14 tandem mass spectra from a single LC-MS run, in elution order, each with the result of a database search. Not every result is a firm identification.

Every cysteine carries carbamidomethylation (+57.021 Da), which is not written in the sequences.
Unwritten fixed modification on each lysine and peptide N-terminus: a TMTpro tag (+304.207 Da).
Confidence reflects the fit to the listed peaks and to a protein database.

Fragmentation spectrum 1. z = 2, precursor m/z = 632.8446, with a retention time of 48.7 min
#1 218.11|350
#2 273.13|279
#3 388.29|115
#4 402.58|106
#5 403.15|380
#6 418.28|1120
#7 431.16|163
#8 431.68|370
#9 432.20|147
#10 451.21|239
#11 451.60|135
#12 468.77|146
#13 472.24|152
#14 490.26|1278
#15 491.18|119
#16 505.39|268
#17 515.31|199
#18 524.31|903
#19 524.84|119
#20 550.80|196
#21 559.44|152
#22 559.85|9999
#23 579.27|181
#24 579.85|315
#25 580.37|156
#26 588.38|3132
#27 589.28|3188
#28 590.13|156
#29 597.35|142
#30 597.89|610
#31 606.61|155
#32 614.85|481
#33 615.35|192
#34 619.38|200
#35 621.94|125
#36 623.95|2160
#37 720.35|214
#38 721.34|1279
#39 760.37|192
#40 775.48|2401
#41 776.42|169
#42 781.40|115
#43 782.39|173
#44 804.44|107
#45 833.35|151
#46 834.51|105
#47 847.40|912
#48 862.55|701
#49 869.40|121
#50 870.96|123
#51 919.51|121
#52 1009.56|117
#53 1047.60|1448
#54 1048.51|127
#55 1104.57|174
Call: ISGGGVSGQAGA [99%]
Modified residues: only the fixed ones
Matched intensity: 41%
Bond coverage: 7 of 11
What each peak is:
mz,ion
218.11,y3
403.15,y5
418.28,b1
490.26,y6
491.18,y6+i
505.39,b2
589.28,y7
590.13,y7+i
619.38,b4
623.95,precursor-H2O^2
775.48,b6
776.42,b6+i
847.40,y11
862.55,b7
1047.60,b9
1048.51,b9+i

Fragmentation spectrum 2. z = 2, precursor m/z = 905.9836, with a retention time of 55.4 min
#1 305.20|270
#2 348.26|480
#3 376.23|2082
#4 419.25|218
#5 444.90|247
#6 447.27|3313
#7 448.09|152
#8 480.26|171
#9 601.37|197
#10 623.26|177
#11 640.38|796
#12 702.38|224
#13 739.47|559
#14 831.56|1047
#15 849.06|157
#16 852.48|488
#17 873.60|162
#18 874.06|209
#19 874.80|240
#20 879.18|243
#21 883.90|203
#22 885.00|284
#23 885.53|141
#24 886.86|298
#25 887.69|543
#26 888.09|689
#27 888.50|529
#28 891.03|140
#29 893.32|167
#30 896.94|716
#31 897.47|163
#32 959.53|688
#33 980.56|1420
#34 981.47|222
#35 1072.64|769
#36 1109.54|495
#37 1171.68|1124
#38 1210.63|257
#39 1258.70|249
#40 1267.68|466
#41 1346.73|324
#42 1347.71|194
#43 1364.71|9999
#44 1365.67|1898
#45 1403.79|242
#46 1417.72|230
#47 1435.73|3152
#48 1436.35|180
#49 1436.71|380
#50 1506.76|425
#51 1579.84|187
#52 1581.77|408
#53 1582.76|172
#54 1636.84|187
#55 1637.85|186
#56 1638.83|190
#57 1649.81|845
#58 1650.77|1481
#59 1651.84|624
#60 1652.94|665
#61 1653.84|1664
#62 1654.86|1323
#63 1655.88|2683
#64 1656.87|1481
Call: AAPGTEGAIVSYQSR [99%]
Modified residues: only the fixed ones
Matched intensity: 65%
Bond coverage: 12 of 14
What each peak is:
mz,ion
348.26,a1
376.23,b1
419.25,a2
447.27,b2
448.09,b2+i
601.37,b4
640.38,y5
702.38,b5
739.47,y6
831.56,b6
852.48,y7
888.50,b7
896.94,precursor-H2O^2
959.53,b8
980.56,y9
981.47,y9+i
1072.64,b9
1109.54,y10
1171.68,b10
1210.63,y11
1258.70,b11
1267.68,y12
1346.73,y13-H2O
1364.71,y13
1365.67,y13+i
1403.79,b12-H2O
1417.72,y14-H2O
1435.73,y14
1636.84,b14
1637.85,b14+i

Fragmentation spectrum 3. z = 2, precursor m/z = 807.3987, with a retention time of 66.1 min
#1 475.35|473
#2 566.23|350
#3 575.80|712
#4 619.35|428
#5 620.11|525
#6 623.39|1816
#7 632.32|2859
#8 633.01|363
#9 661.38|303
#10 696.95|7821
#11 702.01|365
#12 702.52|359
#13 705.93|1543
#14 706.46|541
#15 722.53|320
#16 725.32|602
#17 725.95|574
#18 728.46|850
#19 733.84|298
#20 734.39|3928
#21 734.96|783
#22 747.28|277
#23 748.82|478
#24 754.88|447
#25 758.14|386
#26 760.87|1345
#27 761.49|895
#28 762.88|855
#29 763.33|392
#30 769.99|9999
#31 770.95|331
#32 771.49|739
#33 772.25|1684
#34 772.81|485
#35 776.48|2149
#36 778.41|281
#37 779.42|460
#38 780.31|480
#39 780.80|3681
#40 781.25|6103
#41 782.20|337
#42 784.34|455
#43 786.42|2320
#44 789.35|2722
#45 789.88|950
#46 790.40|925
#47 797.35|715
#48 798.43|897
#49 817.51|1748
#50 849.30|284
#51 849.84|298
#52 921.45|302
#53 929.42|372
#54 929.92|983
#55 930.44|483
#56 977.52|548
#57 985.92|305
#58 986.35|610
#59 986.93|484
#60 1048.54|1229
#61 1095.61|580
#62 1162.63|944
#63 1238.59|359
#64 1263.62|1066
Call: AVADGVCANTFGAG [90%]
Modified residues: only the fixed ones
Matched intensity: 16%
Bond coverage: 8 of 13
What each peak is:
mz,ion
475.35,b2
566.23,y6
619.35,y7-H2O
661.38,b4
779.42,y8-H2O
780.31,y8-NH3
789.35,a6
797.35,y8
798.43,precursor-H2O^2
817.51,b6
977.52,b7
1048.54,b8
1162.63,b9
1238.59,y13
1263.62,b10

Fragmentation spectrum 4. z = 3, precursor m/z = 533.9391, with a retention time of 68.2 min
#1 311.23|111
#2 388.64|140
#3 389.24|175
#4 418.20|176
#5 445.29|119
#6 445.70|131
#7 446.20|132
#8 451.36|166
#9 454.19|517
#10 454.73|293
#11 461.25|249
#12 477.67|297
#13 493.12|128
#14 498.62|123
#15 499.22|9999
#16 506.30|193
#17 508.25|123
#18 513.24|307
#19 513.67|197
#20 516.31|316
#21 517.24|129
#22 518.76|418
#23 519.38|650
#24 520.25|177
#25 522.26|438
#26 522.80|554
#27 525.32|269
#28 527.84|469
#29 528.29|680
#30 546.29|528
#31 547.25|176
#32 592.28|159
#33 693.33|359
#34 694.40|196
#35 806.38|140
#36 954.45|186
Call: GVCANTFGAGWR [90%]
Modified residues: only the fixed ones
Matched intensity: 13%
Bond coverage: 3 of 11
What each peak is:
mz,ion
454.19,b6^2
461.25,b2
518.76,b7-H2O^2
546.29,y5
547.25,y5+i
693.33,y6
694.40,y6+i

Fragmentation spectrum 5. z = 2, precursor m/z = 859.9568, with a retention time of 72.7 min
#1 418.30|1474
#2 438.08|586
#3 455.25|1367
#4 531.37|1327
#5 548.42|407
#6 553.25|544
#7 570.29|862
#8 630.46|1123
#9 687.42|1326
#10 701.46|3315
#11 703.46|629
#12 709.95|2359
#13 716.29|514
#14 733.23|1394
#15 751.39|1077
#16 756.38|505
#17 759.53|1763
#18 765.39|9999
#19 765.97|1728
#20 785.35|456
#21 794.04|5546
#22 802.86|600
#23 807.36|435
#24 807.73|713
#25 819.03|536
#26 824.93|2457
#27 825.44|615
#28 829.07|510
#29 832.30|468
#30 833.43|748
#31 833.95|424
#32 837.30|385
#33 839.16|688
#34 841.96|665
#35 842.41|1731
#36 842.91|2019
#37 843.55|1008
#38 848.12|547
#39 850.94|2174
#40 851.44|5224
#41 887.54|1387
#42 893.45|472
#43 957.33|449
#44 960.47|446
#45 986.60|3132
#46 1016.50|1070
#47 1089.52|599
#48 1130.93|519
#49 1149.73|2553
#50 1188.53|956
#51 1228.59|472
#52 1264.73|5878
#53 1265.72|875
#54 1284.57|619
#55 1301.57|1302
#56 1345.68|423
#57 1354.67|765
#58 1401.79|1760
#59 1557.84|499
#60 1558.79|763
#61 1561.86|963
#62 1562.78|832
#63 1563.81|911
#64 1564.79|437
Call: LIVEQVYDHQGN [99%]
Modified residues: only the fixed ones
Matched intensity: 63%
Bond coverage: 11 of 11
What each peak is:
mz,ion
418.30,b1
438.08,y4-NH3
455.25,y4
531.37,b2
553.25,y5-NH3
570.29,y5
630.46,b3
701.46,b9^2
716.29,y6-NH3
733.23,y6
759.53,b4
765.39,b10^2
794.04,b11^2
832.30,y7
851.44,precursor-H2O^2
887.54,b5
960.47,y8
986.60,b6
1089.52,y9
1149.73,b7
1188.53,y10
1264.73,b8
1265.72,b8+i
1284.57,y11-NH3
1301.57,y11
1401.79,b9
1558.79,a11

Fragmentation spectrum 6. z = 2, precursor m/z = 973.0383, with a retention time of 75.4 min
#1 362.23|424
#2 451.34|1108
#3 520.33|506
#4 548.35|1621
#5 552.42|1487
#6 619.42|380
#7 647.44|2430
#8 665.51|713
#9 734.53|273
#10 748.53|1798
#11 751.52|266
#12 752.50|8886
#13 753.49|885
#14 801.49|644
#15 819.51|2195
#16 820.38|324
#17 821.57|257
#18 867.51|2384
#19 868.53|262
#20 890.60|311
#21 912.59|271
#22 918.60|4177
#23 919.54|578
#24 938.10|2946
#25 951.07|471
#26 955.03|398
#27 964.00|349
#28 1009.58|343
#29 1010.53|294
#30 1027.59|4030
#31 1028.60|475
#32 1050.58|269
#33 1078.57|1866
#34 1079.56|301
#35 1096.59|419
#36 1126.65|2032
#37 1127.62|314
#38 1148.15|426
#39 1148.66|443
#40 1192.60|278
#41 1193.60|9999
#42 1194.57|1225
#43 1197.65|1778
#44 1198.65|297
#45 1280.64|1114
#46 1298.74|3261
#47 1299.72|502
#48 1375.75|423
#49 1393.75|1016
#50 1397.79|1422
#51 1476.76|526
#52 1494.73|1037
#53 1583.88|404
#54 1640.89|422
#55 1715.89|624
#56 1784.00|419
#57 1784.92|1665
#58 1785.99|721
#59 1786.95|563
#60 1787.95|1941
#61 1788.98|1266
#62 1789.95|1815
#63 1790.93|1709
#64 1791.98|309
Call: GWVTAVCN[+0.9840]SITK [99%]
Modified residues: deamidation on N8
Matched intensity: 78%
Bond coverage: 11 of 11
What each peak is:
mz,ion
362.23,b1
451.34,y1
520.33,a2
548.35,b2
552.42,y2
619.42,a3
647.44,b3
665.51,y3
734.53,y4-H2O
748.53,b4
752.50,y4
753.49,y4+i
801.49,b5-H2O
819.51,b5
820.38,b5+i
867.51,y5
868.53,y5+i
890.60,a6
918.60,b6
919.54,b6+i
964.00,precursor-H2O^2
1009.58,y6-H2O
1027.59,y6
1028.60,y6+i
1050.58,a7
1078.57,b7
1079.56,b7+i
1126.65,y7
1127.62,y7+i
1193.60,b8
1194.57,b8+i
1197.65,y8
1198.65,y8+i
1280.64,b9
1298.74,y9
1299.72,y9+i
1375.75,b10-H2O
1393.75,b10
1397.79,y10
1476.76,b11-H2O
1494.73,b11
1583.88,y11

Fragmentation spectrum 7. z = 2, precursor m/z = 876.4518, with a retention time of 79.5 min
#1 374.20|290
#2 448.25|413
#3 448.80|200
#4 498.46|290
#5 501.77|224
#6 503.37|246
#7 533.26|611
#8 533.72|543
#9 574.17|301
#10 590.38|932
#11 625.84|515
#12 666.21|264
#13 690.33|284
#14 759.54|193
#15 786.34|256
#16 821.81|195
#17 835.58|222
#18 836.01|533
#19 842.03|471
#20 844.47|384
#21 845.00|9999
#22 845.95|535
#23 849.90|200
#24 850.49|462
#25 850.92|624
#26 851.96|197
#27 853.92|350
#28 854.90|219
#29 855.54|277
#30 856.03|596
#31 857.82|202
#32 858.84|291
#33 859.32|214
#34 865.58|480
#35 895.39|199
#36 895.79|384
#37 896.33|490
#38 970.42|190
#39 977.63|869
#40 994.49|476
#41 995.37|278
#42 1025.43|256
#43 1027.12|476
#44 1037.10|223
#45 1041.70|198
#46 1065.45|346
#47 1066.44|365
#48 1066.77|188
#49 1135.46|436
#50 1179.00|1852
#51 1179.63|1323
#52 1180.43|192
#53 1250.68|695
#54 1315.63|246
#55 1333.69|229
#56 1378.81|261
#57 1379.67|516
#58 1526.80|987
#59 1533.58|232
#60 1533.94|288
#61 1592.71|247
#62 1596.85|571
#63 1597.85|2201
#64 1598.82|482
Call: DM[+15.9949]VTGAVALAEFAH [90%]
Modified residues: oxidation on M2
Matched intensity: 13%
Bond coverage: 8 of 13
What each peak is:
mz,ion
374.20,y3
503.37,y4
574.17,y5
666.21,b3
895.39,b6
994.49,b7
995.37,b7+i
1065.45,b8
1179.00,b9
1378.81,b11
1596.85,b13

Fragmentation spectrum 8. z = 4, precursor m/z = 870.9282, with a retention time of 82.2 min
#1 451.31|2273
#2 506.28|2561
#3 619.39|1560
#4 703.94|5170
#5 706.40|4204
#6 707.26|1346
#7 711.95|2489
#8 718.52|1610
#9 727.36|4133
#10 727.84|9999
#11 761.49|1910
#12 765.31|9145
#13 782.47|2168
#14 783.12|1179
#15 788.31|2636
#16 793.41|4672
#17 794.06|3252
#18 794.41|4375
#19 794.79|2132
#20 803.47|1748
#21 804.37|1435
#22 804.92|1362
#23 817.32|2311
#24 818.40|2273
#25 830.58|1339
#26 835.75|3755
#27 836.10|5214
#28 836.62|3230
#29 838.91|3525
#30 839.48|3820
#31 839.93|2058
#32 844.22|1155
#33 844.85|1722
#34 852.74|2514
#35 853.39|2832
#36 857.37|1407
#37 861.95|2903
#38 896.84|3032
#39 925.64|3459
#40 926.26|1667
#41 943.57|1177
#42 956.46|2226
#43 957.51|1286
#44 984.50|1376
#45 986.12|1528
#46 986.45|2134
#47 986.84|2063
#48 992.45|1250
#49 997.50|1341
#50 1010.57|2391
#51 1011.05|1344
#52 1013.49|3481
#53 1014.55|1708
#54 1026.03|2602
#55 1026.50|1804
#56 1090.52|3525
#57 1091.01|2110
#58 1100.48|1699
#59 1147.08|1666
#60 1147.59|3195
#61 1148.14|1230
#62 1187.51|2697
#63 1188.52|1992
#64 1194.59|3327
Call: VLGTQPPHADDQLGPYDALSSGYSSLTDDR via the M+1 peak [99%]
Modified residues: only the fixed ones
Matched intensity: 28%
Bond coverage: 13 of 29
What each peak is:
mz,ion
506.28,y4
619.39,y5
706.40,y6
707.26,y6+i
718.52,b11^2
782.47,b12^2
793.41,y7
803.47,b5
838.91,b13^2
956.46,y8
957.51,y8+i
997.50,b16^2 or b7
1013.49,y9
1014.55,y9+i
1090.52,b18^2
1100.48,y10
1147.59,b19^2
1187.51,y11
1188.52,y11+i

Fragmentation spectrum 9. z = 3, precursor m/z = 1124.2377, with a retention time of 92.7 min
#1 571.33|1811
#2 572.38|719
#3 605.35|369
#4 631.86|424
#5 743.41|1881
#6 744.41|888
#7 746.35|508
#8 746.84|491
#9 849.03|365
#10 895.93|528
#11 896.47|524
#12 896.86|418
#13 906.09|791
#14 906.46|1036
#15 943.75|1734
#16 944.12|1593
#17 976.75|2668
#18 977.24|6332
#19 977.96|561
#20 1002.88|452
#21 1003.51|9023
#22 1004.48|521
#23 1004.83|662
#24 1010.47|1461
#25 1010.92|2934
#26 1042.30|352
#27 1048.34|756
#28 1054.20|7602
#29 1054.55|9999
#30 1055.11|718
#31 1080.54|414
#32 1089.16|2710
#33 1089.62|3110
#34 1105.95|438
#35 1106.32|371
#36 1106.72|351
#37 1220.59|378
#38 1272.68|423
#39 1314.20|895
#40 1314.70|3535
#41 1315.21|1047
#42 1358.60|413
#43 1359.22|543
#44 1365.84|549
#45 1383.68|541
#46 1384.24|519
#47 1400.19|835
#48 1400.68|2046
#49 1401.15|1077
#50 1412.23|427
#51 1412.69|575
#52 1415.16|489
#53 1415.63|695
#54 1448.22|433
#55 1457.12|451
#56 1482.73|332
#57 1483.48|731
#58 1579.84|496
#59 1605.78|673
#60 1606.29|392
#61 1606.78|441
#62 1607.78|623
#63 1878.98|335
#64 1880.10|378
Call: TAAGPPPLAIGDVDLADN[+0.9840]DRFTDGDLPWR [40%]; TAAGPPPLAIGDVDLADNDRFTDGDLPWR via the M+1 peak [40%]
Either deamidation, or the instrument picked a heavier isotope.
What each peak is, taking the likeliest candidate:
mz,ion
571.33,y4
572.38,y4+i
605.35,b4
631.86,y10^2
743.41,y6
744.41,y6+i
746.84,y12^2
1003.51,y17^2
1054.55,b19^2
1089.62,y19^2
1314.70,b23^2
1365.84,b12
1383.68,y25^2
1400.68,b25^2
1412.23,y26^2
1483.48,y28^2
1579.84,b14
1607.78,y13
1878.98,b17
1880.10,b17+i

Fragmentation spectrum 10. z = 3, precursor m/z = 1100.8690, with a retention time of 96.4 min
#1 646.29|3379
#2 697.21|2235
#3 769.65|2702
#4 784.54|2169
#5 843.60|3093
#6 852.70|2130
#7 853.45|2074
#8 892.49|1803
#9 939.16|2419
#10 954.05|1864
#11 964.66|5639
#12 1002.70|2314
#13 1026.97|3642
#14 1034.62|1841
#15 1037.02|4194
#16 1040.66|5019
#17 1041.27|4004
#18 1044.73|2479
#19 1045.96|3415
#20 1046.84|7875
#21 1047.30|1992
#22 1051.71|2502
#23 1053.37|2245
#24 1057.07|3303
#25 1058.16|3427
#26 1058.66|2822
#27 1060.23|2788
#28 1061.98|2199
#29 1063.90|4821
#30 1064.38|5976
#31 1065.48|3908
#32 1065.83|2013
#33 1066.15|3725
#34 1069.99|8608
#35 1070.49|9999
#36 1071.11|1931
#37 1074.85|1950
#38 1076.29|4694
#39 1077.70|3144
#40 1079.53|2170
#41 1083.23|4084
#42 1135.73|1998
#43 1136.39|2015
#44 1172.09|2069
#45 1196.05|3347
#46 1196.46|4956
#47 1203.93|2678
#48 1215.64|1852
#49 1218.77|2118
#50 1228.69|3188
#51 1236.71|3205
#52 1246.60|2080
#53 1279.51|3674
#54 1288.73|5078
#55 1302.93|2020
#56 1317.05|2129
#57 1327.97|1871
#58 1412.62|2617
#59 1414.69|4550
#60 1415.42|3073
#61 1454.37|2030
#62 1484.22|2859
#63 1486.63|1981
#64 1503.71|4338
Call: DGGGPPGPGQTAGHATDGEGAAYLRDTPSER via the M+2 peak [35%]
What each peak is:
mz,ion
1046.84,b21^2
1136.39,y9

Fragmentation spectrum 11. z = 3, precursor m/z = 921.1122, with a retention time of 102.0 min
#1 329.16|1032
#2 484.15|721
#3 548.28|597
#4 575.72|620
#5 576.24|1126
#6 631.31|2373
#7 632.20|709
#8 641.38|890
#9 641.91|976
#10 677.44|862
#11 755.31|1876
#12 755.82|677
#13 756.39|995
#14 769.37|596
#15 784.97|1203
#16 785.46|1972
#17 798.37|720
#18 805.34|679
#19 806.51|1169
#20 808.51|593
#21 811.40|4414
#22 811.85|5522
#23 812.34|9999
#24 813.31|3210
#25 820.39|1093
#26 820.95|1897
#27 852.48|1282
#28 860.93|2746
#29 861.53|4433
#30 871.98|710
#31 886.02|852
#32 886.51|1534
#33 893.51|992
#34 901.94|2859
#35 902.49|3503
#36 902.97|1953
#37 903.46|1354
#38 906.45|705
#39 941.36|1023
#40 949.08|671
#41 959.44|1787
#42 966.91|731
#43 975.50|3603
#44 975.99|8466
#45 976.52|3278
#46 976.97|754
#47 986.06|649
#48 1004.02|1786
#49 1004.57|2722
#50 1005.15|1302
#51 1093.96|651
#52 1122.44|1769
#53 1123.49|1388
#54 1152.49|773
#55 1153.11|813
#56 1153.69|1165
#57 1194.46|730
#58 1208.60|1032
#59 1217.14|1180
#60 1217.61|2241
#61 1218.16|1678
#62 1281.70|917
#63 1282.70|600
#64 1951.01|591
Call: AEAYLASTGIADTAYFGPEAEFY [90%]
Modified residues: only the fixed ones
Matched intensity: 45%
Bond coverage: 10 of 22
What each peak is:
mz,ion
329.16,y2
548.28,a3
576.24,b3
641.38,b10^2
755.31,y6
784.97,b13^2
811.40,b14-H2O^2
812.34,y7
813.31,y7+i
820.39,b14^2
852.48,b5
901.94,b15^2
906.45,b6-NH3
941.36,y8-H2O
959.44,y8
975.99,b16^2
1004.02,b17^2
1122.44,y9
1123.49,y9+i
1152.49,b20^2
1217.14,b21^2
1281.70,b10
1282.70,b10+i

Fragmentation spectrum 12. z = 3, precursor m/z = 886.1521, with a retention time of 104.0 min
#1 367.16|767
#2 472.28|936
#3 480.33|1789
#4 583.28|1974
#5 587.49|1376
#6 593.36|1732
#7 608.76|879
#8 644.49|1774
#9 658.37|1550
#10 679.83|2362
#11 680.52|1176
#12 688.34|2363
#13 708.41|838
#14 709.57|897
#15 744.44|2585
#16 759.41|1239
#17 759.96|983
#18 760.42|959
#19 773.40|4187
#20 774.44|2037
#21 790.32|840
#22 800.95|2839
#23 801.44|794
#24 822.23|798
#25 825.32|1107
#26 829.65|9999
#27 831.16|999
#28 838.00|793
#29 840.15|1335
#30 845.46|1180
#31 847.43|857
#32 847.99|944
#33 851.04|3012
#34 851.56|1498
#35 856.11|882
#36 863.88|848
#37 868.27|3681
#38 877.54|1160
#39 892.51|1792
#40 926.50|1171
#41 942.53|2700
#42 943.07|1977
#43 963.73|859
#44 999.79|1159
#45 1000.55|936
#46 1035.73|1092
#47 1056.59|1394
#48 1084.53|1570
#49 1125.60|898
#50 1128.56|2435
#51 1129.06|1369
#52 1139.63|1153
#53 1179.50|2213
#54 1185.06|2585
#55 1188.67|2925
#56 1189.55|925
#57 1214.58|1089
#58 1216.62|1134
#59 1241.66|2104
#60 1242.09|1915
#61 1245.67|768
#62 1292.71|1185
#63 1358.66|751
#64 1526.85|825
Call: ALQEQDQVAAELGLLDADALLR [90%]
Modified residues: only the fixed ones
Matched intensity: 42%
Bond coverage: 12 of 21
What each peak is:
mz,ion
472.28,y4
587.49,y5
658.37,y6
744.44,b11^2
773.40,y7
774.44,y7+i
800.95,b12^2
829.65,b13^2
942.53,b15^2
999.79,y9 or b16^2
1035.73,b17^2
1056.59,y10
1128.56,b19^2
1185.06,b20^2
1188.67,a8
1216.62,b8
1241.66,b21^2
1358.66,b10

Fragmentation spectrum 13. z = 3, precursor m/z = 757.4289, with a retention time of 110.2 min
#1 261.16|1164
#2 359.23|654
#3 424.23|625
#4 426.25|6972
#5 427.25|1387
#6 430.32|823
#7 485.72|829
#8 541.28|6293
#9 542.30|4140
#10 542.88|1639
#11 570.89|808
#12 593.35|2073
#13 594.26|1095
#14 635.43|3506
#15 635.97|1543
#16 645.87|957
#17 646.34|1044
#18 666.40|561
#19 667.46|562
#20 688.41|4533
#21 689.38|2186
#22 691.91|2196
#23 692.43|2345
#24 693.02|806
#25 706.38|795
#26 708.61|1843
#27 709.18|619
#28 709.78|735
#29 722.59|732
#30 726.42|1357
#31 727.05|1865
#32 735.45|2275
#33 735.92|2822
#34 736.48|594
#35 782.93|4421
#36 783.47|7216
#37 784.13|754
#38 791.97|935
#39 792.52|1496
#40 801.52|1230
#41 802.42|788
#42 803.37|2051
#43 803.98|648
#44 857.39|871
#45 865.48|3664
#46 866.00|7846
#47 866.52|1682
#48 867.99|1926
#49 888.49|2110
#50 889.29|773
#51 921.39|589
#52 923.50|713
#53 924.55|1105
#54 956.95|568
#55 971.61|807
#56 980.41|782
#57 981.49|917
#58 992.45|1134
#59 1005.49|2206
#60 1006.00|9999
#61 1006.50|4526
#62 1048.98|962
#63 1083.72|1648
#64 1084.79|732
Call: VLGPGELIGELSLFDPGPR [90%]
Modified residues: only the fixed ones
Matched intensity: 42%
Bond coverage: 9 of 18
What each peak is:
mz,ion
426.25,y4
427.25,y4+i
541.28,y5
570.89,b9^2
635.43,b10^2
688.41,y6
689.38,y6+i
691.91,b11^2
726.42,b12-H2O^2
735.92,b12^2
782.93,b13-H2O^2
801.52,y7
802.42,y7+i
866.00,b14^2
888.49,y8
889.29,y8+i
923.50,b15^2
971.61,b16^2
1083.72,b8
1084.79,b8+i

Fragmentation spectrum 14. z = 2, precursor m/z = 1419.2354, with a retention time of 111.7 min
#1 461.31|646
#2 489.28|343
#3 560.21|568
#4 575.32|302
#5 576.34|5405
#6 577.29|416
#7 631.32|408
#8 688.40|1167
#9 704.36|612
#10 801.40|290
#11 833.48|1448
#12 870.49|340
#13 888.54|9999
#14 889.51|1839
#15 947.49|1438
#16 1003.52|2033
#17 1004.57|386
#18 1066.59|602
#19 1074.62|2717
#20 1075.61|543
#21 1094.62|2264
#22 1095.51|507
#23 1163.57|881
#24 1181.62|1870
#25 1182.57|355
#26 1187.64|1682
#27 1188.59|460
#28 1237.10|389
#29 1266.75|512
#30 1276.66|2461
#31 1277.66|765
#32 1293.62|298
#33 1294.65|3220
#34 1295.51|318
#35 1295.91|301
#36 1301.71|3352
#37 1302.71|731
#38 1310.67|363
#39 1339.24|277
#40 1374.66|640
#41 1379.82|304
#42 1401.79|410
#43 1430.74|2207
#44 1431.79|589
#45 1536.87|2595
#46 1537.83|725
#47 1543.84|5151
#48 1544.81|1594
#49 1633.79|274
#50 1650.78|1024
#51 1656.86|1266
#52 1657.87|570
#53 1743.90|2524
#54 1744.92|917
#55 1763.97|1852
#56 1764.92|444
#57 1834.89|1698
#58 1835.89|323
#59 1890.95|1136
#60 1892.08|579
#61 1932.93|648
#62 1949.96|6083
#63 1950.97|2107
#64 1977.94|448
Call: GVN[+0.9840]GAENFSIIENLADSLGAAVGASR [95%]
Modified residues: deamidation on N3
Matched intensity: 95%
Bond coverage: 19 of 25
What each peak is:
mz,ion
461.31,b2
489.28,y5
560.21,y6
576.34,b3
577.29,b3+i
631.32,y7
688.40,y8
704.36,b5
801.40,y9
833.48,b6
870.49,y10-H2O
888.54,y10
889.51,y10+i
947.49,b7
1003.52,y11
1004.57,y11+i
1066.59,a8
1074.62,y12
1075.61,y12+i
1094.62,b8
1095.51,b8+i
1163.57,b9-H2O
1181.62,b9
1182.57,b9+i
1187.64,y13
1188.59,y13+i
1266.75,a10
1276.66,b10-H2O
1294.65,b10
1295.51,b10+i
1301.71,y14
1302.71,y14+i
1379.82,a11
1430.74,y15
1431.79,y15+i
1536.87,b12
1537.83,b12+i
1543.84,y16
1544.81,y16+i
1633.79,b13-NH3
1650.78,b13
1656.86,y17
1657.87,y17+i
1743.90,y18
1744.92,y18+i
1763.97,b14
1764.92,b14+i
1834.89,b15
1835.89,b15+i
1890.95,y19
1892.08,y19+i
1932.93,b16-NH3
1949.96,b16
1950.97,b16+i

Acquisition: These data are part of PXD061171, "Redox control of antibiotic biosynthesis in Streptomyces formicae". The sample was prepared from Streptomyces formicae. Sample details: material: whole-cell biomass; medium: SFM agar; time: 5 days growth. The peptides come from proteins digested with trypsin. Fragmentation: CID; instrument: Orbitrap Eclipse. Fragment tolerance: 0.5 m/z.